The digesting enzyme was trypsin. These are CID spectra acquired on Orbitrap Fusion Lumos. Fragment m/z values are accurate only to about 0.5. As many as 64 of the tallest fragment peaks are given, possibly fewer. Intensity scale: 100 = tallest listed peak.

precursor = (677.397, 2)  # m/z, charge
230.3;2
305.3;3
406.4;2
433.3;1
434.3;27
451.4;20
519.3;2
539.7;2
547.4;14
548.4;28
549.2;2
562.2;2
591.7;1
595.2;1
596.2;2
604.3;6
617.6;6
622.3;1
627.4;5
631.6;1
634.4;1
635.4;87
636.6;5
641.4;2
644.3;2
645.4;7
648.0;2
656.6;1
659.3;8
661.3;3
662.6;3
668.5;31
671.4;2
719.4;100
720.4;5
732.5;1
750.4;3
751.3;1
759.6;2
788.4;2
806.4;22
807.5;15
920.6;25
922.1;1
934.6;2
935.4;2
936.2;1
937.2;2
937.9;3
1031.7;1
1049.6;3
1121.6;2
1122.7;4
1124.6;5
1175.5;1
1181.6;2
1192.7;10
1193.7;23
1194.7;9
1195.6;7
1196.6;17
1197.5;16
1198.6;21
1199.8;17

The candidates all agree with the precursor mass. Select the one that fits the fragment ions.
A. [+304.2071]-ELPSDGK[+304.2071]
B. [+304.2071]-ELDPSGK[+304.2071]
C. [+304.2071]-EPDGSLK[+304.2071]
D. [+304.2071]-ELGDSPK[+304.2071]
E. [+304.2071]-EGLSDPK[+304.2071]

D fits best. Matching b and y ions: 6 for A, 8 for B, 3 for C, 11 for D and 7 for E.

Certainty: 99%
Fragment matches: b4 719.4; y3 635.4; prec-18^2+ 668.5; y2 548.4; b1 or y1-17 434.3; y6 920.6; b5 806.4; y1 451.4; y5 807.5; b2 547.4; b3 604.3; y3 isotope 636.6; b4 isotope 720.4; y4 750.4; a1 406.4; y2 isotope 549.2; y4 isotope 751.3